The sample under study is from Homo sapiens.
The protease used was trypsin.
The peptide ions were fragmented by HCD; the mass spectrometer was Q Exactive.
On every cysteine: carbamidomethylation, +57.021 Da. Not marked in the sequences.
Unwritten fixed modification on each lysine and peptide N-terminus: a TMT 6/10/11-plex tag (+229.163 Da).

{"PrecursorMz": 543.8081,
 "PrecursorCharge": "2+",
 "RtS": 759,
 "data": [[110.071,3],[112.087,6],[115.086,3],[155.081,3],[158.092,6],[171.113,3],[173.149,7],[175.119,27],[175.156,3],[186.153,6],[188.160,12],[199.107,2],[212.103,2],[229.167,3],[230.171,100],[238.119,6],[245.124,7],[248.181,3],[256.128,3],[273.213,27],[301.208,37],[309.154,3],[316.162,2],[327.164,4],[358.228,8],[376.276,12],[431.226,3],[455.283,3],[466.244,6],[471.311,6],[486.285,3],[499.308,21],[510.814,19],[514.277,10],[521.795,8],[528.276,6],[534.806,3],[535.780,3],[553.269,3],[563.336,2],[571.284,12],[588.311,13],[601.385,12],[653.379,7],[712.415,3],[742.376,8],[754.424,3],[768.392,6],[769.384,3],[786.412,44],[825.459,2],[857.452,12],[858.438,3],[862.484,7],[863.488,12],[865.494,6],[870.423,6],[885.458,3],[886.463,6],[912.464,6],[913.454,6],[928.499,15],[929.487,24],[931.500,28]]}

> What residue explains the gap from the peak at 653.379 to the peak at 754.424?
The step is 101.045; threonine (T) has residue mass 101.048 and matches it.

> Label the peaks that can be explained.
y1 at 175.12, y6 at 588.31, y8 at 786.41, b1 at 301.21, b3 at 499.31, b5 at 653.38, b6 at 754.42, b7 at 825.46, y1-NH3 at 158.09, y2-NH3 at 245.12, y3-NH3 at 316.16, y6-NH3 at 571.28, y8-H2O at 768.39, y8-NH3 at 769.38, a1 at 273.21, a3 at 471.31, precursor-H2O++ at 534.81, internal-TPG-H2O at 238.12, internal-TPG at 256.13, internal-PGTA at 327.16, imm(R-NH3) at 112.09, tag ion at 230.17

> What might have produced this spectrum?
  APTPGTASR (confident)

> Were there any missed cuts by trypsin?
The peptide contains none.